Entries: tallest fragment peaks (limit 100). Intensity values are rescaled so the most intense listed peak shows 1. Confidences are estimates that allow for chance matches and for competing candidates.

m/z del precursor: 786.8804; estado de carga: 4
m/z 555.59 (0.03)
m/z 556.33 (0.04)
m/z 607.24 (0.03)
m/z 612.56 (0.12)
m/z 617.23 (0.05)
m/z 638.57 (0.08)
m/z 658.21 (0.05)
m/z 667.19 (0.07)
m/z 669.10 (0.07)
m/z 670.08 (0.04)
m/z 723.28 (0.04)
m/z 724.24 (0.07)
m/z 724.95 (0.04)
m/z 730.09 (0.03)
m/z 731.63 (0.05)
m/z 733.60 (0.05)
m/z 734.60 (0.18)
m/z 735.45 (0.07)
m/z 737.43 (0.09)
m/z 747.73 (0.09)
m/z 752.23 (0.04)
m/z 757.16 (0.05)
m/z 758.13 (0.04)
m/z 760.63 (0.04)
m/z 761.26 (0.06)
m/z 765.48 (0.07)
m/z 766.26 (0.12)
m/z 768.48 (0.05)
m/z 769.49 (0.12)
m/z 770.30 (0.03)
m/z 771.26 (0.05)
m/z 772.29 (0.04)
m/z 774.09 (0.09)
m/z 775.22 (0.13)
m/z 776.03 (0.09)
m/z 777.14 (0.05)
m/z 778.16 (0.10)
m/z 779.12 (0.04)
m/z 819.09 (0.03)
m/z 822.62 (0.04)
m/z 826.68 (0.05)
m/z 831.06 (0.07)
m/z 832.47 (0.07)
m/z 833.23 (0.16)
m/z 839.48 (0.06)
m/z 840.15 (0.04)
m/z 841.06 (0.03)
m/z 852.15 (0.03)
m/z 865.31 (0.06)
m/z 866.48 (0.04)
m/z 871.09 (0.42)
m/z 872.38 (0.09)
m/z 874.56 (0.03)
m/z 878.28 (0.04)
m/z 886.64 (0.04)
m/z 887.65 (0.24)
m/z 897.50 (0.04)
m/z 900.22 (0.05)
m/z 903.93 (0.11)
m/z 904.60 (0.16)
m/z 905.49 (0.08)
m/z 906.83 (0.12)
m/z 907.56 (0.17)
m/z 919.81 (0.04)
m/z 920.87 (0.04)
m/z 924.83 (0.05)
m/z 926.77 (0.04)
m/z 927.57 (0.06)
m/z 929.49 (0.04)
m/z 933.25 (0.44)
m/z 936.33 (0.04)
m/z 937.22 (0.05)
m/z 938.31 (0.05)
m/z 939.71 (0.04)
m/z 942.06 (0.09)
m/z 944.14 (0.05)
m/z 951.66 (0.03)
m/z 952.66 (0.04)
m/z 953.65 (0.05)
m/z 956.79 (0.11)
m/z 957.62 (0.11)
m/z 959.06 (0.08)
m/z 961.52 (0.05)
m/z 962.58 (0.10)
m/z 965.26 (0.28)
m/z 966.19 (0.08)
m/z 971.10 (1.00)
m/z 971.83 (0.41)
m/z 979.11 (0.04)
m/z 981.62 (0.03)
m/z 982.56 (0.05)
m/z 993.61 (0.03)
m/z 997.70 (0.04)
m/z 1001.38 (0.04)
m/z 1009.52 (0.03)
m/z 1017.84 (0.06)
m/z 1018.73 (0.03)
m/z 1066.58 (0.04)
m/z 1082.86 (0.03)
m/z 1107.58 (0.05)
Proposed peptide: SFNSVDAC[+57.0215]HTLTC[+57.0215]AIMLLNTDLHGQGIR [0.99]
Chemical formula: C132H214N40O43S3 | Monoisotopic mass: 3143.4951 Da | Precursor mass error: -0.8 ppm | Intensity explained: 29% | Cleavages seen: 8 of 27 | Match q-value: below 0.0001 | Measured neutral mass: 3143.492 Da | Order not fixed by the main ion series: S1-F2, D6-L11, C13-I15, M16-L17, L18-R28
Fragment assignments: 612.56 y(11)(2+) | 734.60 y(13)(2+) | 906.83 y(16)(2+) | 638.57 y(17)(3+) | 871.09 y(23)(3+) | 903.93 y(24)(3+) | 933.25 y(25)(3+) | 971.10 y(26)(3+)

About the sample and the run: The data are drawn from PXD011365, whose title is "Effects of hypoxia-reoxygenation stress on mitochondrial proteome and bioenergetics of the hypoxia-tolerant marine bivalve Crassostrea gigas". The sample under study is from Magallana gigas. The sample: material: gill mitochondria; extract: phosphoprotein-enriched mitochondrial proteins. Proteins were cut into peptides with trypsin. Fragment tolerance: 0.5 m/z.